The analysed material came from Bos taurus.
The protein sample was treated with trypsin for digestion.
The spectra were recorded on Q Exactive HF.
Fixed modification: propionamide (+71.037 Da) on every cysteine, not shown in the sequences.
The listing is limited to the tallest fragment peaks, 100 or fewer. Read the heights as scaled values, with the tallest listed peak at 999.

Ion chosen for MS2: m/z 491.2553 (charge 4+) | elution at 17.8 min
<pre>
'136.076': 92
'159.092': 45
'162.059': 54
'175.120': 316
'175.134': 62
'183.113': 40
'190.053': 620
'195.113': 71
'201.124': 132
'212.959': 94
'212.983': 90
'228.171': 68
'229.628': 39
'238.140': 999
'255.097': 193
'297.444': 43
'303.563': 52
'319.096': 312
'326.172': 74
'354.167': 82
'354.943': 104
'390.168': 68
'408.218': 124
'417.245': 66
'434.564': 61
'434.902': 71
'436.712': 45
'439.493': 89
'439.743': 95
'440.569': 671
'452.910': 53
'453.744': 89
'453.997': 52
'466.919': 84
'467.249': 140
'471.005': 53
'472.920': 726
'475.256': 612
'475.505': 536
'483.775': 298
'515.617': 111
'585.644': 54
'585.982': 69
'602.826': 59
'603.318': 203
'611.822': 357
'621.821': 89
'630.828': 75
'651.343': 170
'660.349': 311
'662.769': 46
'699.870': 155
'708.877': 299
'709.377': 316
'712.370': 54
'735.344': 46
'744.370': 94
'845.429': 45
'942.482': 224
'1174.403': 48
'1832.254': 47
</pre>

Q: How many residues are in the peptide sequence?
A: The peptide is 17 residues long.

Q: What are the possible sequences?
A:
1. [Acetyl]-M[Oxidation]EVKPPPGRPQPDSGRR (confidence 99%)

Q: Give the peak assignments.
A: y4 2+ at 238.140, y13 3+ at 472.920, y12 3+ at 440.569, b1 at 190.053, prec-CH4SO 4+ at 475.256, prec-CH4SO 4+ isotope at 475.505, y11 2+ at 611.822, y1 at 175.120, y13 2+ isotope at 709.377, b2 at 319.096, y12 2+ at 660.349, y13 2+ at 708.877, b2-CH4SO at 255.097, y12-H2O 2+ at 651.343, y13-H2O 2+ at 699.870, y11 3+ at 408.218, y14 3+ at 515.617, b13 2+ at 744.370, b3-CH4SO at 354.167, internal-PP at 195.113, internal-VK at 228.171, a3 at 390.168, a1 at 162.059, y4-NH3 2+ at 229.628

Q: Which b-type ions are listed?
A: b1, b2 and b13.

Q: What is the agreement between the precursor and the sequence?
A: Since the calculated m/z is 491.2548, the error works out to +1.0 ppm.